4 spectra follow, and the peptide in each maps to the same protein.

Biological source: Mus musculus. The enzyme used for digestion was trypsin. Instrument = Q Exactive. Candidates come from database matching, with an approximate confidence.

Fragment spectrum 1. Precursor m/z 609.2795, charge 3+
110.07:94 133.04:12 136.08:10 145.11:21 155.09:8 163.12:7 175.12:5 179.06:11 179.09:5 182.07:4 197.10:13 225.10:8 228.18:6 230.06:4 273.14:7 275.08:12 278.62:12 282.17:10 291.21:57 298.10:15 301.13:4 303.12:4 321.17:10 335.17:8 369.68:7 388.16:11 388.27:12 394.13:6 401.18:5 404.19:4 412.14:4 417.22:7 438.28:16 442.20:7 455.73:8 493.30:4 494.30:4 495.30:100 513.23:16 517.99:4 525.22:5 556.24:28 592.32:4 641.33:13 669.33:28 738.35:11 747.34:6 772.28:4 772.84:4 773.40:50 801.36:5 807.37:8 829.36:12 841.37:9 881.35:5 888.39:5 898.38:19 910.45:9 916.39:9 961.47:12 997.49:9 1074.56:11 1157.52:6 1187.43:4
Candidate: (itraq4)-HC(cam)NLC(cam)SHYDGFK(itraq4) (prob. 99%)
Fragment annotation:
291.21,y1
438.28,y2
495.30,y3
773.40,y5
910.45,y6
455.73,y6++
997.49,y7
1157.52,y8
772.84,y11++
282.17,b1
442.20,b2
556.24,b3
278.62,b3++
669.33,b4
335.17,b4++
829.36,b5
916.39,b6
592.32,y4-H2O
898.38,b6-H2O
641.33,a4
801.36,a5
888.39,a6
197.10,int. SH-CO
225.10,int. SH
273.14,int. HY-CO
275.08,int. C(cam)N
301.13,int. HY
388.16,int. C(cam)NL
110.07,imm. H
133.04,imm. C(cam)
136.08,imm. Y
145.11,intact tag

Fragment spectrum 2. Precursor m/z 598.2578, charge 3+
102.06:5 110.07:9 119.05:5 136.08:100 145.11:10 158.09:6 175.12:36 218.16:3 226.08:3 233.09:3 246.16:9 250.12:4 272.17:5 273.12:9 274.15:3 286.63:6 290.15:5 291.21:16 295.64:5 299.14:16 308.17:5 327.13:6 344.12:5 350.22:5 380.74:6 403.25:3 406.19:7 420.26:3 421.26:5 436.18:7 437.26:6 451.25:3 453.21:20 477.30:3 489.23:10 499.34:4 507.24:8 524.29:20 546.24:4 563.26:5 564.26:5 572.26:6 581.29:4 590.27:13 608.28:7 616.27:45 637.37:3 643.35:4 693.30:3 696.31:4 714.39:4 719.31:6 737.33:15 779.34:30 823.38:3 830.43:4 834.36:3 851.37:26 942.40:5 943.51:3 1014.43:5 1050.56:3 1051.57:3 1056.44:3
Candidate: (itraq4)-TC(cam)TTENYYYYDR (prob. 99%)
Fragment annotation:
175.12,y1
290.15,y2
453.21,y3
616.27,y4
779.34,y5
942.40,y6
1056.44,y7
246.16,b1
406.19,b2
507.24,b3
608.28,b4
737.33,b5
851.37,b6
1014.43,b7
158.09,y1-NH3
273.12,y2-NH3
436.18,y3-NH3
489.23,b3-H2O
590.27,b4-H2O
719.31,b5-H2O
218.16,a1
823.38,a6
299.14,int. YY-CO
327.13,int. YY
102.06,imm. E
136.08,imm. Y
145.11,intact tag

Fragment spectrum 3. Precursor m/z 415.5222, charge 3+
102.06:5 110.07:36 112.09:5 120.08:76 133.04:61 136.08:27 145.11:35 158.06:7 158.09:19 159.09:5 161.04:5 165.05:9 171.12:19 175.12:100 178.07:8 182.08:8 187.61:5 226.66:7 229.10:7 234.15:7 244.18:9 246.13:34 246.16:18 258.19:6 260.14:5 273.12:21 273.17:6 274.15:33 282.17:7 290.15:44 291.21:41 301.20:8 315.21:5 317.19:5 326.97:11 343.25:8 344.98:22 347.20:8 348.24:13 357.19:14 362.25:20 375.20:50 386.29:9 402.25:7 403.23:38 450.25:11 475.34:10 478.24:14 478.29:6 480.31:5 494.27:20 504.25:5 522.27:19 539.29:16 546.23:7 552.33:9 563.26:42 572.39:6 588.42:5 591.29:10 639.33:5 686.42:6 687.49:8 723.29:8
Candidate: (itraq4)-ETFC(cam)C(cam)IDR (prob. 99%)
Fragment annotation:
175.12,y1
290.15,y2
403.23,y3
563.26,y4
723.29,y5
274.15,b1
375.20,b2
522.27,b3
158.09,y1-NH3
273.12,y2-NH3
546.23,y4-NH3
357.19,b2-H2O
504.25,b3-H2O
246.16,a1
347.20,a2
494.27,a3
102.06,imm. E
112.09,imm. R-NH3
120.08,imm. F
133.04,imm. C(cam)
145.11,intact tag

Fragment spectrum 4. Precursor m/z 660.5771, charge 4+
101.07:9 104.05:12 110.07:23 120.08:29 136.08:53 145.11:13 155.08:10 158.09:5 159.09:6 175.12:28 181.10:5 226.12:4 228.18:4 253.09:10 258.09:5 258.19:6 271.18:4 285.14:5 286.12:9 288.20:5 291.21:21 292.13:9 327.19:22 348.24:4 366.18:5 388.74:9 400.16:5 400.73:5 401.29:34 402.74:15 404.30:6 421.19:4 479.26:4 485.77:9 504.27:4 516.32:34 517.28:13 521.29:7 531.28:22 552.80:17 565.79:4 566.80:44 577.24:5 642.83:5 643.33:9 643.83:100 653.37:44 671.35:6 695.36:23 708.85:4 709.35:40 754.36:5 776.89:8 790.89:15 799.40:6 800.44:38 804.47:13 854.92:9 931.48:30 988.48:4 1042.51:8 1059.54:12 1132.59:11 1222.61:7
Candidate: (itraq4)-LNC(cam)K(itraq4)PC(cam)APGMYQMFHDLLR (prob. 99%)
Fragment annotation:
175.12,y1
288.20,y2
401.29,y3
516.32,y4
653.37,y5
327.19,y5++
800.44,y6
400.73,y6++
931.48,y7
1059.54,y8
1222.61,y9
754.36,y12++
258.19,b1
804.47,b4
402.74,b4++
531.28,b6++
1132.59,b7
566.80,b7++
643.83,b9++
709.35,b10++
790.89,b11++
854.92,b12++
158.09,y1-NH3
271.18,y2-NH3
1042.51,y8-NH3
155.08,int. PG
226.12,int. APG
253.09,int. HD
258.09,int. PC(cam)
285.14,int. FH
286.12,int. PGM
292.13,int. YQ
366.18,int. HDL
400.16,int. FHD
479.26,int. HDLL
577.24,int. PGMYQ
101.07,imm. Q
104.05,imm. M
110.07,imm. H
120.08,imm. F
136.08,imm. Y
145.11,intact tag

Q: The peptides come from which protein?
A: Prostate and testis expressed protein 13 (Pate13, D3YWX3).

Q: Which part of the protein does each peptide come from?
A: HCNLCSHYDGFK (29-40), TCTTENYYYYDR (59-70), LNCKPCAPGMYQMFHDLLR (82-100), ETFCCIDR (101-108).

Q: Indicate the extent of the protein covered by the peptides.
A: 51 of 137 residues (37%).